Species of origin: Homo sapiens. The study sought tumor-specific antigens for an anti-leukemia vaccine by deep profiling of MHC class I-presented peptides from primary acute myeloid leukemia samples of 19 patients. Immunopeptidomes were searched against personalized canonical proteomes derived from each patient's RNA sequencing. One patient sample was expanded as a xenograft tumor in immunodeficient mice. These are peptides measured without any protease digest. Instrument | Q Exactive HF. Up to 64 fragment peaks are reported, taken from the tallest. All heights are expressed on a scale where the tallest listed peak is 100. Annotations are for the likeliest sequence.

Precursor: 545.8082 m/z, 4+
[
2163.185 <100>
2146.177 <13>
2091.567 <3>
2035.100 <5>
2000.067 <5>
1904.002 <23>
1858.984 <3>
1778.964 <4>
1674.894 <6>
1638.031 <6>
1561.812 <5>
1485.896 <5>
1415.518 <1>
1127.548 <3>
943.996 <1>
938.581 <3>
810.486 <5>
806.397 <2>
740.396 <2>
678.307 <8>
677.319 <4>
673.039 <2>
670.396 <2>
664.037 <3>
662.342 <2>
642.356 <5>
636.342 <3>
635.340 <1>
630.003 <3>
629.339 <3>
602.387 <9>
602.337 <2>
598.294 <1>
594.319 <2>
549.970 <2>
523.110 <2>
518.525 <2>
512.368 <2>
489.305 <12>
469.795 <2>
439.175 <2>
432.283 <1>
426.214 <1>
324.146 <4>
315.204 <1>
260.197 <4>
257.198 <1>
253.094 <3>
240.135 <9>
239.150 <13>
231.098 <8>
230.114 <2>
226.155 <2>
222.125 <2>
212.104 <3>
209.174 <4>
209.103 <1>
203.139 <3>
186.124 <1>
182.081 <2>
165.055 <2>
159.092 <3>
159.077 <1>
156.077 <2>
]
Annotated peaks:
260.197: y2
432.283: y4
489.305: y5
602.387: y6
810.486: y8
938.581: y9
469.795: y9++
1485.896: y13
222.125: b3++
670.396: y12-H2O++
239.150: b2-H2O
240.135: b2-NH3
426.214: b3-NH3
677.319: b5-H2O
678.307: b5-NH3
806.397: b6-NH3
1561.812: b12-NH3
1674.894: b13-NH3
1904.002: b16-NH3
212.104: GTA-H2O internal
230.114: GTA internal
439.175: WHD internal
159.092: imm W
Peptide candidates: {"QKWHDKQYKKAHLGTALK": "good, 90%"}
Formula: C100H158N30O25
Precursor mass error: +1.0 ppm
Protein match: Small ribosomal subunit protein uS12 (RPS23, P62266)
Residues: 20-37
Organism: Homo sapiens
Observed mass: 2179.204 Da
Residues whose order the peaks leave open: Q1-W3, H4-D5, K6-K9, A11-H12, T15-A16, L17-K18